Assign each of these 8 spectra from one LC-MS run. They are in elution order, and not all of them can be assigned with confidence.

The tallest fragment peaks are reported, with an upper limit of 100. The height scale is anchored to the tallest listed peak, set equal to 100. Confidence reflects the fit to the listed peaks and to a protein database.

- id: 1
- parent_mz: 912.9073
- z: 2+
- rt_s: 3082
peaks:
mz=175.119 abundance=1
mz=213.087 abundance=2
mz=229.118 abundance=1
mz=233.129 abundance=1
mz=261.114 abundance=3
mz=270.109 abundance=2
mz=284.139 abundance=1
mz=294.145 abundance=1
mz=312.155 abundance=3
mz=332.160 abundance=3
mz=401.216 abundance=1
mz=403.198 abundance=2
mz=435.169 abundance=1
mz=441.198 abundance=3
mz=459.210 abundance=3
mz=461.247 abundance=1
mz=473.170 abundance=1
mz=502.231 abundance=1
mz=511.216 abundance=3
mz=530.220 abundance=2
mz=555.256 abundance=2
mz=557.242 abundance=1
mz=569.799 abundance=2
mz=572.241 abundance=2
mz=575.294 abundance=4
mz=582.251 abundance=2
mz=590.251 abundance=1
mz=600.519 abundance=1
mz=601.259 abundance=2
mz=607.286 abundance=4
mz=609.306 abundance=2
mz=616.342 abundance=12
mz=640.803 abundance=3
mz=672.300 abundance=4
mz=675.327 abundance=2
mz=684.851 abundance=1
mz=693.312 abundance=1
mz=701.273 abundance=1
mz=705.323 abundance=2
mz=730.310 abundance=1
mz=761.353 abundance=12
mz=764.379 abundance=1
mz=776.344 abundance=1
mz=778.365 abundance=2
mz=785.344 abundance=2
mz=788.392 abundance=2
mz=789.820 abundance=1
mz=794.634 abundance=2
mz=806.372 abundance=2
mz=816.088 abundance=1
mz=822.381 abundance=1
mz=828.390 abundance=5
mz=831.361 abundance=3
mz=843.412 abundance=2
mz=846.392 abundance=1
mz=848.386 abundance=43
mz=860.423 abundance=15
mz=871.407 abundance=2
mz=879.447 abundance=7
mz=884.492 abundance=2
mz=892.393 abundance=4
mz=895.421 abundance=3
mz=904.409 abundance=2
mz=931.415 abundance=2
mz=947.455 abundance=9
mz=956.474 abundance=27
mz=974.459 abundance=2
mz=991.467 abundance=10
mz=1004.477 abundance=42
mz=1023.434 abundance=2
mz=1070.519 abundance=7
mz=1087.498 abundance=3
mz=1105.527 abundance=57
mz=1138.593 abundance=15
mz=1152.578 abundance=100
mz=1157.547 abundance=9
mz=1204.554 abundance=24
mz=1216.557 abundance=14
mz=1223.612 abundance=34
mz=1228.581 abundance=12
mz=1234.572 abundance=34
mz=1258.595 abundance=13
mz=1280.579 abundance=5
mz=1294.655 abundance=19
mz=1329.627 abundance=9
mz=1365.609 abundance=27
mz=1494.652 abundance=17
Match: ETVEMETGVSGENSAQR at M+1
Certainty: 99%
Alternative assignments: none
Bond coverage: 11 of 16
Ion assignments:
175.12 → y1
461.25 → y4
575.29 → y5
761.35 → y7
848.39 → y8
947.46 → y9
1004.48 → y10
1105.53 → y11
1234.57 → y12
1365.61 → y13
1494.65 → y14
459.21 → b4
590.25 → b5
831.36 → y8-NH3
1216.56 → y12-H2O
213.09 → b2-H2O
312.16 → b3-H2O
441.20 → b4-H2O
572.24 → b5-H2O
229.12 → int VE

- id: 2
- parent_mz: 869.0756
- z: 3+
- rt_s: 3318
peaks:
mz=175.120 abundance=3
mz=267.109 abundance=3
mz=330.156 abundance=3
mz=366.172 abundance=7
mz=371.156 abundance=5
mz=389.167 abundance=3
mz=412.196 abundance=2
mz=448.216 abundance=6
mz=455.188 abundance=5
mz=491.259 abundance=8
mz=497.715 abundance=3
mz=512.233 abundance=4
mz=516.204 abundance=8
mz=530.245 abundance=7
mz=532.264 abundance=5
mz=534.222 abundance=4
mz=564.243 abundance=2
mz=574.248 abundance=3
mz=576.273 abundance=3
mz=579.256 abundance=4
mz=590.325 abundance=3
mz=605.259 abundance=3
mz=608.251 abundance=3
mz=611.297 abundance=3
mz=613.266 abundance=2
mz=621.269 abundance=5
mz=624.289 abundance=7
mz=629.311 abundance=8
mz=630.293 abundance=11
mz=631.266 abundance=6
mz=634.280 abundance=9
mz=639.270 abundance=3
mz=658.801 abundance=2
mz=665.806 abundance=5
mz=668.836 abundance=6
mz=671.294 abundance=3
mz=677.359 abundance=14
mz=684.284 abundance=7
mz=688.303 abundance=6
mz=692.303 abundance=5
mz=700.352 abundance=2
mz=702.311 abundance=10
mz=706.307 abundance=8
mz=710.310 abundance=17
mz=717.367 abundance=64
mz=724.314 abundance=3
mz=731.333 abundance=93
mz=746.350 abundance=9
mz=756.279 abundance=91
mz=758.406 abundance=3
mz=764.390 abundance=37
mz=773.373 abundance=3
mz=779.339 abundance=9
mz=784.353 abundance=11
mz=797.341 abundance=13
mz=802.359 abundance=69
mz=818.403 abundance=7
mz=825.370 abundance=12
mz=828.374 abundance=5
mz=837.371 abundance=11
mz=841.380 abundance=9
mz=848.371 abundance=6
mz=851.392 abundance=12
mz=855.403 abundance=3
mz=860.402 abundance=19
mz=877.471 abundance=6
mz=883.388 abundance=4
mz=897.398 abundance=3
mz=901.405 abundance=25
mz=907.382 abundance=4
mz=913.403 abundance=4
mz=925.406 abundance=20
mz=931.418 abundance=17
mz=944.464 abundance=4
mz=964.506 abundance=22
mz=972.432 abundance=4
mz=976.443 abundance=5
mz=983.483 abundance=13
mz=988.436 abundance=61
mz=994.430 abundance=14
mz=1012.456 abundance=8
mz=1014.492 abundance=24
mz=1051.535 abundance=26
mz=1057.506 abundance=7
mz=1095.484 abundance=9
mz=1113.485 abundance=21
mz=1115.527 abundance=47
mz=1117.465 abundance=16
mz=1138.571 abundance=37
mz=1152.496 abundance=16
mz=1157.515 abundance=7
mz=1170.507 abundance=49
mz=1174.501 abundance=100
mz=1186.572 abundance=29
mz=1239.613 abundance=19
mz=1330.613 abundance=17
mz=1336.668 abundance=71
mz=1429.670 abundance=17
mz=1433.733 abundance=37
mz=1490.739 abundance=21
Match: SLEEAVGKNESDAVGEGEAPGESEGR at M+2
Certainty: 90%
Alternative assignments: none
Bond coverage: 14 of 25
Ion assignments:
175.12 → y1
448.22 → y4
634.28 → y6
731.33 → y7
366.17 → y7++
802.36 → y8
931.42 → y9
988.44 → y10
1117.47 → y11
1174.50 → y12
530.25 → b5
629.31 → b6
1057.51 → b10
630.29 → b12++
1330.61 → b13
665.81 → b13++
1429.67 → b14
901.41 → b18++
784.35 → y8-H2O
913.40 → y9-H2O
512.23 → b5-H2O
611.30 → b6-H2O
828.37 → b17-NH3++
976.44 → b20-H2O++
1113.49 → b23-NH3++
371.16 → int PGES
Another precursor seems to contribute: HETSPSASQSTGPPTSSSLSSVASASR (3+), giving b2 267.11, b4 455.19, y5 491.26, y6 590.33, b6 639.27, y7 677.36, b7 710.31, y8 764.39, b8 797.34, y9 877.47, b9 925.41, y10 964.51, y11 1051.54, y12 1138.57, b12 1170.51, y13 1239.61, y14 1336.67, y15 1433.73, y16 1490.74

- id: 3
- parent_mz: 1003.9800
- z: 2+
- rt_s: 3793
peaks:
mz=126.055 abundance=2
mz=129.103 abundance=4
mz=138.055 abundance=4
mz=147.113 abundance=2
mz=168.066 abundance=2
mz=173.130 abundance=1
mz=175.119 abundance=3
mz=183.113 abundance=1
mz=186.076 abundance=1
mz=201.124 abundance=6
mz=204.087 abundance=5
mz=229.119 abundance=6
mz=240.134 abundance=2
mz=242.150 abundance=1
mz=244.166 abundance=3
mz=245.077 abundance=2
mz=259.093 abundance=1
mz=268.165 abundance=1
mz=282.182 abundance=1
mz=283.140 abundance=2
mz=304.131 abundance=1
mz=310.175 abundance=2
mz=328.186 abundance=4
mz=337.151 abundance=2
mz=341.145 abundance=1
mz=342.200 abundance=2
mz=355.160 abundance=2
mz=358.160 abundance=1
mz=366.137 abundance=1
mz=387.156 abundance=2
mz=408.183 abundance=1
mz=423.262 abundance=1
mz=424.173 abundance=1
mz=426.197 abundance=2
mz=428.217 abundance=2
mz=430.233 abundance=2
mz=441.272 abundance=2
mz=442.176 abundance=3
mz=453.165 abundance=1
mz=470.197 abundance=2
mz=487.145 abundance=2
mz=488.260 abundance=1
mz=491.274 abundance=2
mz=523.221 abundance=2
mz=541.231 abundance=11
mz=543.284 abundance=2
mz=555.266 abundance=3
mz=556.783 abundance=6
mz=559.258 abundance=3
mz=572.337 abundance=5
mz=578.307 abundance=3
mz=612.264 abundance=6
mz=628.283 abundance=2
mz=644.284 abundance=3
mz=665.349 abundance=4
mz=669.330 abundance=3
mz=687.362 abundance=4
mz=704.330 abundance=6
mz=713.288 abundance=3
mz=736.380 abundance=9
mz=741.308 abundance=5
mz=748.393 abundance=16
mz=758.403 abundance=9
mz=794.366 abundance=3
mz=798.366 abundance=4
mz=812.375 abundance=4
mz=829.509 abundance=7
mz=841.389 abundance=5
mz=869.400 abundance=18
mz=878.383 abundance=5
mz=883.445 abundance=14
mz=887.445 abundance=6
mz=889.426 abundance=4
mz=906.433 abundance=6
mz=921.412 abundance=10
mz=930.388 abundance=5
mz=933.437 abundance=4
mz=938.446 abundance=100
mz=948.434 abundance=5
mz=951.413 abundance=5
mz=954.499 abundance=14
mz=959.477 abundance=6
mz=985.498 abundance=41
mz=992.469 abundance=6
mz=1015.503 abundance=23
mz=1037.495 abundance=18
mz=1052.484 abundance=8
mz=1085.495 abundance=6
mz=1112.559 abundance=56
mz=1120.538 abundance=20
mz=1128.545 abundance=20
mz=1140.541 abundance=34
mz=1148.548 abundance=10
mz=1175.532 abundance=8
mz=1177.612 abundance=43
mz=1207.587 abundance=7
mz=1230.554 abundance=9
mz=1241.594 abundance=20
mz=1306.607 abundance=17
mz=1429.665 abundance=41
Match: MATSSVSTTGEAFASSSGTVK at M+1
Certainty: 99%
Alternative assignments: none
Bond coverage: 11 of 20
Ion assignments:
147.11 → y1
491.27 → y5
578.31 → y6
665.35 → y7
736.38 → y8
883.45 → y9
954.50 → y10
1140.54 → y12
1241.59 → y13
1429.67 → y15
304.13 → b3
129.10 → y1-H2O
559.26 → b6-H2O

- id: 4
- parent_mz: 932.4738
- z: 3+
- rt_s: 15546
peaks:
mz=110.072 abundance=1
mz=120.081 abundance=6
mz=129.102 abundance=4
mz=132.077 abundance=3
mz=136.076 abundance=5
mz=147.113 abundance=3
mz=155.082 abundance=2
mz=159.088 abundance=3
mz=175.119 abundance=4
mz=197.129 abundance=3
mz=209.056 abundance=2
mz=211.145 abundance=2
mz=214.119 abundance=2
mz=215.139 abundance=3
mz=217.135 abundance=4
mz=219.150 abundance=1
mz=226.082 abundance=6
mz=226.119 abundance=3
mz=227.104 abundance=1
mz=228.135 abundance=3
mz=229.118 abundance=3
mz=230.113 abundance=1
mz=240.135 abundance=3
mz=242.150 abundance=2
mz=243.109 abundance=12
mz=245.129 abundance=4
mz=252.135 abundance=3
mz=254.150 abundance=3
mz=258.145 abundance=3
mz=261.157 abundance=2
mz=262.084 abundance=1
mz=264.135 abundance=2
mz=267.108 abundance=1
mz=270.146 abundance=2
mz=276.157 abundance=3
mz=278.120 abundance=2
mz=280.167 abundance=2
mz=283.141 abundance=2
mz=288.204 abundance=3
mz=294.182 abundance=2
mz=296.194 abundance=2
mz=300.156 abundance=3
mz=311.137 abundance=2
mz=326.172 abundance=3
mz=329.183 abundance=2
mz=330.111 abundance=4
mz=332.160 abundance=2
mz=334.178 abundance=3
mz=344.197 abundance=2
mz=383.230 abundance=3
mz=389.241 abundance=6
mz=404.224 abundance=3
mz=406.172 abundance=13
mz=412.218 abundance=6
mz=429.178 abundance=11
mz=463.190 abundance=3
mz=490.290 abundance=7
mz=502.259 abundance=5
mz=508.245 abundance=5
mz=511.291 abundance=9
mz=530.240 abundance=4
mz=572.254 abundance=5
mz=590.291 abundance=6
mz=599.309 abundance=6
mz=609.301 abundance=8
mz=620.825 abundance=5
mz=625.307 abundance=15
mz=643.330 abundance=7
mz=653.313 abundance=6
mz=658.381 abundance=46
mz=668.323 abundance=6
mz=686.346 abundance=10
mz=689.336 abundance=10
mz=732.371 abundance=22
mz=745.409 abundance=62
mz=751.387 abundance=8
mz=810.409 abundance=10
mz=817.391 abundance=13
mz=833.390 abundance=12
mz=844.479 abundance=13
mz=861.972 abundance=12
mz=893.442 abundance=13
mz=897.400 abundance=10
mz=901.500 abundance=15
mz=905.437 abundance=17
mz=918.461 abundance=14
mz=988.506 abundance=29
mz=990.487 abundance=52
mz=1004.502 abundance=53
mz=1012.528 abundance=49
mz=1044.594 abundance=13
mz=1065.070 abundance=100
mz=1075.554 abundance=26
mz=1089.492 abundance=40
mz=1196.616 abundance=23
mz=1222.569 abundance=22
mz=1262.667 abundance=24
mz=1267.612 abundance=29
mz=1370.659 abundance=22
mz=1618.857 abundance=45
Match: NQYTC[+57.0215]PTVNVDKLW[+31.9898]SLVSPATLEK
Certainty: 90%
Alternative assignments: none
Bond coverage: 13 of 23
Ion assignments:
147.11 → y1
276.16 → y2
389.24 → y3
490.29 → y4
658.38 → y6
745.41 → y7
844.48 → y8
1044.59 → y10
1262.67 → y11
1618.86 → y14
1065.07 → y19++
243.11 → b2
406.17 → b3
129.10 → y1-H2O
258.15 → y2-H2O
226.08 → b2-NH3
252.14 → int PAT-H2O
270.15 → int PAT
383.23 → int PATL
412.22 → int PTVN
511.29 → int PTVNV
136.08 → imm(Y)

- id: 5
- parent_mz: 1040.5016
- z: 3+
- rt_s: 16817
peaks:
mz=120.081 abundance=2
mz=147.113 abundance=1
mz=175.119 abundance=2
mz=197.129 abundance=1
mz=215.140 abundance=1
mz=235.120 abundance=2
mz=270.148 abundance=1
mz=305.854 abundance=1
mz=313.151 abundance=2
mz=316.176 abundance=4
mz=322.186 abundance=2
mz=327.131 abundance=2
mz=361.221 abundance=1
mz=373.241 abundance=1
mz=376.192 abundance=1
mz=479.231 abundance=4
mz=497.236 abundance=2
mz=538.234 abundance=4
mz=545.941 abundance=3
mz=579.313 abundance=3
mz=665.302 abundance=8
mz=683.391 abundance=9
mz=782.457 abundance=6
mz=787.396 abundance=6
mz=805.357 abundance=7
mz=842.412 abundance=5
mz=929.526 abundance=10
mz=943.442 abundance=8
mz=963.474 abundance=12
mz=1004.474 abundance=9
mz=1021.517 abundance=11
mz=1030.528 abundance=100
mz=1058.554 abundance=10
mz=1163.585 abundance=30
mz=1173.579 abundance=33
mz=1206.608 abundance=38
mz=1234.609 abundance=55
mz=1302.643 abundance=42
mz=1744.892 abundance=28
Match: GGEPLGARPGAAEAPGGDANAEDEFVFTLFR at M+1
Certainty: 50%
Alternative assignments: GGEPLGARPGAAEAPGGDAN[+0.9840]AEDEFVFTLFR, probability 40%
Ion assignments under the best match:
175.12 → y1
322.19 → y2
683.39 → y5
782.46 → y6
929.53 → y7
1058.55 → y8
1173.58 → y9
1302.64 → y10
1163.59 → b13
1234.61 → b14
197.13 → int TL-H2O
215.14 → int TL
327.13 → int PGGD
497.24 → int PGAAEA
120.08 → imm(F)

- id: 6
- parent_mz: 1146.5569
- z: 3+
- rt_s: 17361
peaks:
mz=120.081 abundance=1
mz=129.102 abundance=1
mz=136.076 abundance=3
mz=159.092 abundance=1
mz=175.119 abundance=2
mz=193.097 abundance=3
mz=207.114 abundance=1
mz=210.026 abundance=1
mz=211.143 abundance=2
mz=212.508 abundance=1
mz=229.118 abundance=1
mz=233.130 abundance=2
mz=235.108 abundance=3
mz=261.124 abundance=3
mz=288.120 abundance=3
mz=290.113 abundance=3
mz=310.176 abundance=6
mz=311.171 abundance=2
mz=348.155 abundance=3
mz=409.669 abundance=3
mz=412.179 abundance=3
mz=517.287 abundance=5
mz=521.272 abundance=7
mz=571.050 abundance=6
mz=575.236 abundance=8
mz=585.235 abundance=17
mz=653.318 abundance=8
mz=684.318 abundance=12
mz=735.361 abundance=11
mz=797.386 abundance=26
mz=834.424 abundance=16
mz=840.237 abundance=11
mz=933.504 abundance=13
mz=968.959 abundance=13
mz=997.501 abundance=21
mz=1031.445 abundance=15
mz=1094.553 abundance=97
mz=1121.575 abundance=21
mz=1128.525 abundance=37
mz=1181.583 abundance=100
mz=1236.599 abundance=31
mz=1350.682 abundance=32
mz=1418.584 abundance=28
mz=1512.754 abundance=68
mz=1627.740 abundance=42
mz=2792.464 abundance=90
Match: GYSSPYFLVGEDRDIIEWQSPSILVC[+57.0215]DYK at M+1
Certainty: 60%
Alternative assignments: another sequence or form, probability 40%
Ion assignments:
310.18 → y2
585.24 → y4
797.39 → y6
997.50 → y8
1094.55 → y9
1181.58 → y10
1128.53 → b19++
129.10 → y1-H2O
1512.75 → y25-H2O++
290.11 → b3-H2O
193.10 → a2
229.12 → int DI
233.13 → int PY-CO
261.12 → int PY
348.16 → int SPY
521.27 → int PYFL
120.08 → imm(F)
136.08 → imm(Y)
159.09 → imm(W)

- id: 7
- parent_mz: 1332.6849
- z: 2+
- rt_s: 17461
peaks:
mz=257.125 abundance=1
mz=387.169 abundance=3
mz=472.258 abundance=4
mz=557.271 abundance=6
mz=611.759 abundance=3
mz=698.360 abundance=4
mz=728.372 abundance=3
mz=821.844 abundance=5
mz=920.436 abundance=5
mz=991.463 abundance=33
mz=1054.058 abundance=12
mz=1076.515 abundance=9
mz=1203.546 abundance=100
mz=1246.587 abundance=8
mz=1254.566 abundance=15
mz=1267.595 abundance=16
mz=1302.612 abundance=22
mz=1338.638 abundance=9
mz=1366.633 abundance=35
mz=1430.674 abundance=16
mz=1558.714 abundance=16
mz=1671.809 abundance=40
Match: QGAFIGLGFVLQQVPDAAC[+57.0215]SEAGAVR at M+3
Certainty: 90%
Alternative assignments: none
Bond coverage: 6 of 25
Ion assignments:
991.46 → y10
1203.55 → y12
1302.61 → y13
1430.67 → y14
1671.81 → y16
257.13 → b3
387.17 → b4-NH3
557.27 → b6-NH3

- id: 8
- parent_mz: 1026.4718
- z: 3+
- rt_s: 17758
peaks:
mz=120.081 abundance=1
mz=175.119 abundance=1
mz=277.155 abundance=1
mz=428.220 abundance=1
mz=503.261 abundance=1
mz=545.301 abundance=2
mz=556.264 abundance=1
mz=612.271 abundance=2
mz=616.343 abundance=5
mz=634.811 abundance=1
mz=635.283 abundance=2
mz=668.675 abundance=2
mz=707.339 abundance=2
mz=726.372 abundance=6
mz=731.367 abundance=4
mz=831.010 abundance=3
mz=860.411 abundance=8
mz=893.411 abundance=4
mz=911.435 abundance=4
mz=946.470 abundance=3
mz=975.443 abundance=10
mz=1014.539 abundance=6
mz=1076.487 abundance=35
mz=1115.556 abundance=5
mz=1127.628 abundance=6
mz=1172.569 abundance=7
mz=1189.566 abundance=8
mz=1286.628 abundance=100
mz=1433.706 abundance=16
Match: IYFETAWTDENC[+57.0215]LFPLTDEDAAALDR at M+1
Certainty: 85%
Alternative assignments: another sequence or form, probability 15%
Bond coverage: 12 of 25
Ion assignments:
175.12 → y1
545.30 → y5
616.34 → y6
731.37 → y7
860.41 → y8
975.44 → y9
1076.49 → y10
1189.57 → y11
1286.63 → y12
1433.71 → y13
277.16 → b2
911.44 → b7
634.81 → y12-H2O++
707.34 → b6-H2O
893.41 → b7-H2O
556.26 → int PLTDE
120.08 → imm(F)

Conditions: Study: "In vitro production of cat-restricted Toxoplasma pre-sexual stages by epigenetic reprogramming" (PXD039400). The study's record names Homo sapiens and Toxoplasma gondii RH. Recorded for this sample: strain: RH AP2XII-1 mAID / AP2XI-2 mAID; material: infected human foreskin fibroblast cells; genotype: AP2XII-1 and AP2XI-2 conditional double knockdown (auxin-inducible degron); treatment: indole-3-acetic acid (AP2 depletion); time: 48 h; medium: DMEM with 10% fetal bovine serum. Protease for the digest: trypsin. The mass spectrometer was Q Exactive HF.